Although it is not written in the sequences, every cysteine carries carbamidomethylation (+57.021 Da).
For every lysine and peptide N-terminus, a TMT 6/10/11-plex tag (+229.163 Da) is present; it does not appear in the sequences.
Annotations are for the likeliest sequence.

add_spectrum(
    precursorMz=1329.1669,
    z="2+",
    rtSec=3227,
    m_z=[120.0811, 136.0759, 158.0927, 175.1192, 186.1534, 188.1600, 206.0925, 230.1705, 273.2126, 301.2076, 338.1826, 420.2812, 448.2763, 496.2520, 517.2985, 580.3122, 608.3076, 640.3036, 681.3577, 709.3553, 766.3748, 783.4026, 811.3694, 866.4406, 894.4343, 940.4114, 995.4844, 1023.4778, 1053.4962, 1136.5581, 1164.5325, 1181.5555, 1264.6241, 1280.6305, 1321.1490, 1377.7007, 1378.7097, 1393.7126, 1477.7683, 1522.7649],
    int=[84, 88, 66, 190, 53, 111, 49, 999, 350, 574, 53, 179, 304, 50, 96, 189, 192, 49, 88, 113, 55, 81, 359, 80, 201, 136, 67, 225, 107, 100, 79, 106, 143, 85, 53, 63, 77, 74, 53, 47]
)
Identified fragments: 175.1192 is y1, 338.1826 is y2, 496.2520 is y4, 640.3036 is y6, 811.3694 is y9, 940.4114 is y10, 1053.4962 is y11, 1181.5555 is y12, 1280.6305 is y13, 1393.7126 is y14, 301.2076 is b1, 448.2763 is b2, 608.3076 is b3, 709.3553 is b4, 766.3748 is b5, 894.4343 is b6, 1023.4778 is b7, 1136.5581 is b8, 1264.6241 is b9, 1377.7007 is b10, 158.0927 is y1-NH3, 1164.5325 is y12-NH3, 273.2126 is a1, 420.2812 is a2, 580.3122 is a3, 681.3577 is a4, 866.4406 is a6, 995.4844 is a7, 120.0811 is imm F, 136.0759 is imm Y, 230.1705 is cleaved tag, 1378.7097 is b10 isotope
Possible identities:
* AFCTGQELQLVQLEGGGGSGTYR 0.99
Mods: only the fixed ones | Chemical formula: C111[13C]4H182N31[15N]O38S | Calculated mass: 2656.3118 Da | Precursor mass error: +2.8 ppm | Explained intensity: 91% | Backbone bonds with an ion: 18 of 22 | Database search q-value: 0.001 | Organism: Mus musculus | Measured neutral mass: 2656.319 Da | Order not fixed by the main ion series: G18-S19, G20-T21

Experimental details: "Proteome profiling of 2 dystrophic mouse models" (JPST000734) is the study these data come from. The analysed material came from Mus musculus. Recorded for this sample: strain: C57BL/6 background; material: tibialis anterior muscle; health: mixed: healthy and Duchenne muscular dystrophy models; time: 16 weeks of age; multiplexed genotypes: wild type, mdx, mdx52 (3 mice each); fraction: IEF fraction 49. Digestion of the proteins employed trypsin. Fragmentation was carried out by HCD, with Q Exactive as the instrument.